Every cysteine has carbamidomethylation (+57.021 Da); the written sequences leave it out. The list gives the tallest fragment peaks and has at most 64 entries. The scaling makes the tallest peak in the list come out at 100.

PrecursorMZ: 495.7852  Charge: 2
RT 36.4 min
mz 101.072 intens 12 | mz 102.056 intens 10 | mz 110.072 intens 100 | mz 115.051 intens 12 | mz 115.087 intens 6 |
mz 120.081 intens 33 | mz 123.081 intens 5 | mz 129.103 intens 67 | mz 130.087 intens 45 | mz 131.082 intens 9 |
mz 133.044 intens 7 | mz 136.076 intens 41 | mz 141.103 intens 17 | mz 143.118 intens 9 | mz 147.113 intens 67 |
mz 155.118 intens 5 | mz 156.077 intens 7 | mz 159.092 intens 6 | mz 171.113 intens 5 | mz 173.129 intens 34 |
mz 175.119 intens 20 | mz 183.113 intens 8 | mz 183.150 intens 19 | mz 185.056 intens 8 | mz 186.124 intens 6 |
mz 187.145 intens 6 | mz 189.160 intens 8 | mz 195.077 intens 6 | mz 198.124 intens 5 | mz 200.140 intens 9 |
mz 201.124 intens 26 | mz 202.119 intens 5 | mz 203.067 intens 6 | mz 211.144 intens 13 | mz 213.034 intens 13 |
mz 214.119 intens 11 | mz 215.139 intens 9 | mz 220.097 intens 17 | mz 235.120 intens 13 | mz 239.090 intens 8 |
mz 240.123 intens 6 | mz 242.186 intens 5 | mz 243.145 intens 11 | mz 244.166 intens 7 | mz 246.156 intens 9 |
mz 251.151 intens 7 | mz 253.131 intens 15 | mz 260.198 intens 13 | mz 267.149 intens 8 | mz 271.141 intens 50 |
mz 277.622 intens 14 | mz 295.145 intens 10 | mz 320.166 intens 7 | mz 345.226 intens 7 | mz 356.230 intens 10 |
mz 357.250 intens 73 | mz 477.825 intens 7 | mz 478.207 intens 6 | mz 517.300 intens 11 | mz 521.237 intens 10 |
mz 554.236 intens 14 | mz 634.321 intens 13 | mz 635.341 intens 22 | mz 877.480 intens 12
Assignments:
357.250 → y3
129.103 → y1-18
147.113 → y1
130.087 → y1-17
136.076 → immonium Y
635.341 → y5
634.321 → b4
260.198 → y2
877.480 → y6
521.237 → internal-K[GG]YD
356.230 → b2
242.186 → y2-18
Best match: IK[GG]YDPLK
Assignment confidence: 0.99
Molecular formula: C46H75N11O13 | Calculated mass: 989.5546 Da | Bond coverage: 5 of 6 | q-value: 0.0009 | Organism: Homo sapiens | Measured neutral mass: 989.556 Da | Order taken from the database: Y3-D4

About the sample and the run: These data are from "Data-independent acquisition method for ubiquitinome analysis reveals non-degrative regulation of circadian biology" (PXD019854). The sample was obtained from Homo sapiens. Conditions of this sample: strain: U2OS; material: cells; treatment: MG132 (proteasome inhibitor); dose: 10 µM; time: 4 h; medium: DMEM with 10% fetal bovine serum; extract: diGly (K-ε-GG) antibody enrichment; fraction: pool P1. Protein cleavage by trypsin. Precursors were fragmented using HCD; instrument: Q Exactive.